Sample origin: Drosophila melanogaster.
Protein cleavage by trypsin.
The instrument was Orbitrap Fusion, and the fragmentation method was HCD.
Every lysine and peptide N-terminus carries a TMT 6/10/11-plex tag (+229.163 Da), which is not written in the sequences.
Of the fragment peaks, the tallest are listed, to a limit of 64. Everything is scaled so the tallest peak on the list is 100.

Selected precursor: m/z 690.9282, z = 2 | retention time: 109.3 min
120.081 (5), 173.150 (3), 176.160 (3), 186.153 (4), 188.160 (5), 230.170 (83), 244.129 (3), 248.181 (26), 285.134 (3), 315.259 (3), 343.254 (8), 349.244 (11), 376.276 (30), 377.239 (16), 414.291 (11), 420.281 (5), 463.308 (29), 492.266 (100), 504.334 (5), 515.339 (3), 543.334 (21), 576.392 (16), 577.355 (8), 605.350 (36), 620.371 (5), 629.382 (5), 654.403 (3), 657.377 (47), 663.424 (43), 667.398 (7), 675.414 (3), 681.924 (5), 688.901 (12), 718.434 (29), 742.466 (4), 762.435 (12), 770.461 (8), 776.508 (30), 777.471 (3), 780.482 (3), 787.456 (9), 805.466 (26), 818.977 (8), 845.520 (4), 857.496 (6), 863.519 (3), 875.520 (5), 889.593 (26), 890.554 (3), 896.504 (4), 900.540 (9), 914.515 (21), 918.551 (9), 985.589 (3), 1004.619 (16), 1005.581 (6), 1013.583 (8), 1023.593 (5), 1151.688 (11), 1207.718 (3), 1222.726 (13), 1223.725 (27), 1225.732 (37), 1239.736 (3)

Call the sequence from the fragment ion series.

The uncharged mass of the precursor at m/z 690.9282 (2+) is 1379.842 Da.

y-ion series, C-terminus onward, starting at 19.018 (water plus a proton):
y1 376.276: +357.258 = K(+229.16)
y2 463.308: +87.032 = S
y3 576.392: +113.084 = L/I
y4 663.424: +87.032 = S
y5 776.508: +113.084 = L/I
y6 889.593: +113.085 = L/I
y7 1004.619: +115.026 = D
Remainder from the last y ion to MH+: 376.23 = F with the terminal +229.16

Here is the b series, read from the N-terminus and starting from a proton (1.007):
b1 377.239: +376.232 = F with the terminal +229.16
b2 492.266: +115.027 = D
b3 605.350: +113.084 = L/I
b4 718.434: +113.084 = L/I
b5 805.466: +87.032 = S
b6 918.551: +113.085 = L/I
b7 1005.581: +87.030 = S
Final b -> MH+ less water: 357.26 = K(+229.16)

Matched peptide: FDILSLSK. Calculated mass: 1379.843 Da. Caveat: nothing in these steps tells L from I.

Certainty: 0.99
Ions assigned: b2 492.266, tag ion 230.170, y4 663.424, b3 605.350, y5 776.508, y1 376.276, b4 718.434, y2 463.308, b5 805.466, y6 889.593, y3 576.392, y7 1004.619, b1 377.239, a1 349.244, b5-18 787.456, b6 918.551, b6-18 900.540, a3 577.355, b7 1005.581, Imm-F 120.081, p-18^2 681.924, a5 777.471, a6 890.554